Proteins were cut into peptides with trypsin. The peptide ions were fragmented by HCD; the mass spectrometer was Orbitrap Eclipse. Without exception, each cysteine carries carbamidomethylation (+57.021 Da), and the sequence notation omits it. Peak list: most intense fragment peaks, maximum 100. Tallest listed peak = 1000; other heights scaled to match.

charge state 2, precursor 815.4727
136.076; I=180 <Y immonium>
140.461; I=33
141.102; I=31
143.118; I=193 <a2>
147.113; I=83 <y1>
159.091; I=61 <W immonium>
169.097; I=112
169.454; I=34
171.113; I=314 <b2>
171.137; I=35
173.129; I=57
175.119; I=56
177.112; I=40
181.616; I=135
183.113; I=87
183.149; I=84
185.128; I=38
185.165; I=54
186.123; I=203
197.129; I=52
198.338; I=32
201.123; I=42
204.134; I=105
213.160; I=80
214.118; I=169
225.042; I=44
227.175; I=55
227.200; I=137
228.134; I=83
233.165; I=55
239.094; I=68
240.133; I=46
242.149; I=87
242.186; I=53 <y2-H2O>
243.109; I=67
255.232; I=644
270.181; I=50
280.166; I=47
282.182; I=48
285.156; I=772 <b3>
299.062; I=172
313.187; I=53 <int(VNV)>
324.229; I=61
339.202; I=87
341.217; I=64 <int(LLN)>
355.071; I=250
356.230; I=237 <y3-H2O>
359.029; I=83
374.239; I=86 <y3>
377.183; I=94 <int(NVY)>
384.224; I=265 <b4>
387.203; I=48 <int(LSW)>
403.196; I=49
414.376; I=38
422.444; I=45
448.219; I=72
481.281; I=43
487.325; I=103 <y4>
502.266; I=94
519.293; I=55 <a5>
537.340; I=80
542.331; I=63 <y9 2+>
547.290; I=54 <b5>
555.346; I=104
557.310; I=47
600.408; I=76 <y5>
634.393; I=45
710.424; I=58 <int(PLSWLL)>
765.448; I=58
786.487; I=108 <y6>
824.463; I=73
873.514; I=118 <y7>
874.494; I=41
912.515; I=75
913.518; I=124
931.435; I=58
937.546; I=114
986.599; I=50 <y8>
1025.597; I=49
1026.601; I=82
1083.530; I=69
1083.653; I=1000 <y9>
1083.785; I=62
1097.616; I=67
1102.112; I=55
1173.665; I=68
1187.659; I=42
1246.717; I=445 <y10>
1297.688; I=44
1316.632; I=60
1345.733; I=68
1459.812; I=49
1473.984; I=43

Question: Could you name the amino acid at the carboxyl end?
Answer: It is lysine (K).

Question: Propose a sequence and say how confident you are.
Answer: {"AVNVYPLSWLLNIK": "almost certain, 99%"}